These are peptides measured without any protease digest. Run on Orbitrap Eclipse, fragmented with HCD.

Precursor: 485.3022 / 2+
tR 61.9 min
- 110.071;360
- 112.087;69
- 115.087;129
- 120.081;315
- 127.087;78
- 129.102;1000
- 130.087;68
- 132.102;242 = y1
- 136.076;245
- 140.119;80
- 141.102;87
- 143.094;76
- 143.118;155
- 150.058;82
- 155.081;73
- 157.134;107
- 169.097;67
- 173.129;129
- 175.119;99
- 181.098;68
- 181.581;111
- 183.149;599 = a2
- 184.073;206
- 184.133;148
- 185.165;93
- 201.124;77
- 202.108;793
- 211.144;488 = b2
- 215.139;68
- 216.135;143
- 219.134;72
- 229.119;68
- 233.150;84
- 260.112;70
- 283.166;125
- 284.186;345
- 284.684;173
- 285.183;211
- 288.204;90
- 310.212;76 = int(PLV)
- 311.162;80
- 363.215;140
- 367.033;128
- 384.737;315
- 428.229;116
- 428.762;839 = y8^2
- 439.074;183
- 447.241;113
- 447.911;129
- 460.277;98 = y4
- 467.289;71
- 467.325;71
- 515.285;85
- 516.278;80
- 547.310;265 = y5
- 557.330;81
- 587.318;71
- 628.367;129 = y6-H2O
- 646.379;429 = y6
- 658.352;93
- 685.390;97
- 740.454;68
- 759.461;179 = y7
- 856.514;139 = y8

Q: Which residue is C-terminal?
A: Leucine or isoleucine, written L/I.

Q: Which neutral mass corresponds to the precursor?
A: Multiplying (m/z − 1.00728) by 2 gives a neutral mass of 968.590 Da.

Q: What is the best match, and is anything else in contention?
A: IPLVSKEAL
P(correct): 99%